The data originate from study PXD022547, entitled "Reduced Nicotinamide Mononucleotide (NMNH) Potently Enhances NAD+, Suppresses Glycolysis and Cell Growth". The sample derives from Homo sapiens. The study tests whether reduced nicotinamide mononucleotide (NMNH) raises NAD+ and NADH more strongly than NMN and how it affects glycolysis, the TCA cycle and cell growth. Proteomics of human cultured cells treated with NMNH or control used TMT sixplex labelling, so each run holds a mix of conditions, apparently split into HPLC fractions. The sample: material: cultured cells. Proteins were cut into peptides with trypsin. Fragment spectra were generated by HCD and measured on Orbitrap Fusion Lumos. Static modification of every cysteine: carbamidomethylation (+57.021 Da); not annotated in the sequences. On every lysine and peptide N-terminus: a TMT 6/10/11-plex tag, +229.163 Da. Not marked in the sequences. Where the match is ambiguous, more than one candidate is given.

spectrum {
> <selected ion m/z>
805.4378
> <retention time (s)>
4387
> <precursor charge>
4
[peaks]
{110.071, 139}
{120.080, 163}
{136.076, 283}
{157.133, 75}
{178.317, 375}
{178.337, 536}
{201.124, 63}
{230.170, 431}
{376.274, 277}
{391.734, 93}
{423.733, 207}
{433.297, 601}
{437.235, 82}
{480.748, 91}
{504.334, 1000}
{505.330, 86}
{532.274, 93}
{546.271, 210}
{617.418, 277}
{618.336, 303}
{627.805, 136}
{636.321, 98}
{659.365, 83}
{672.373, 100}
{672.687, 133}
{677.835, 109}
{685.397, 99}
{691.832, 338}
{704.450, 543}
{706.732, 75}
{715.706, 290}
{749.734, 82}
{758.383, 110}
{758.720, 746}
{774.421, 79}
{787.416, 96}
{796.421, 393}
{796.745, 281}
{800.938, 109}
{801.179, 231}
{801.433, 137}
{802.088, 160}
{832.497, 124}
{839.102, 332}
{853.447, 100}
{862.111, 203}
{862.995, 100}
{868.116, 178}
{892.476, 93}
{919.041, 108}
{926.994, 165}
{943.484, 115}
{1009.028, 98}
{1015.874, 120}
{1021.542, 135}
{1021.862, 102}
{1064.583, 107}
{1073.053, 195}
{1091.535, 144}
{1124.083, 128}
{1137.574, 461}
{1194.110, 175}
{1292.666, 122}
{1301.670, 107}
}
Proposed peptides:
- SRAEAESMYQIKYEELQSLAGK [99%]
Precursor error: -1.3 ppm
Share of listed intensity explained: 68%
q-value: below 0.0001
Species: Homo sapiens
Neutral mass: 3217.722 Da
Stretches of unproven order: S1-A3, E4-E6, I11-K12
Matched peaks: {"y(1)": 376.27, "y(2)": 433.30, "y(3)": 504.33, "y(4)": 617.42, "y(5)": 704.45, "y(6)": 832.50, "y(12)++": 919.04, "y(19)+++": 892.48, "b(6)++": 437.24, "b(7)++": 480.75, "b(8)": 1091.54, "b(8)++": 546.27, "b(9)++": 627.81, "b(10)++": 691.83, "b(12)++": 926.99, "b(12)+++": 618.34, "b(13)+++": 672.69, "b(14)++": 1073.05, "b(14)+++": 715.71, "b(15)++": 1137.57, "b(15)+++": 758.72, "b(16)++": 1194.11, "b(16)+++": 796.42, "b(17)+++": 839.10, "b(18)++": 1301.67, "b(18)+++": 868.12, "b(7)-NH3": 943.48, "b(18)-H2O++": 1292.67, "precursor-H2O++++": 800.94, "precursor-NH3++++": 801.18, "internal-SL": 201.12, "Imm-Y": 136.08, "cleaved tag": 230.17, "precursor-NH3++++ isotope": 801.43}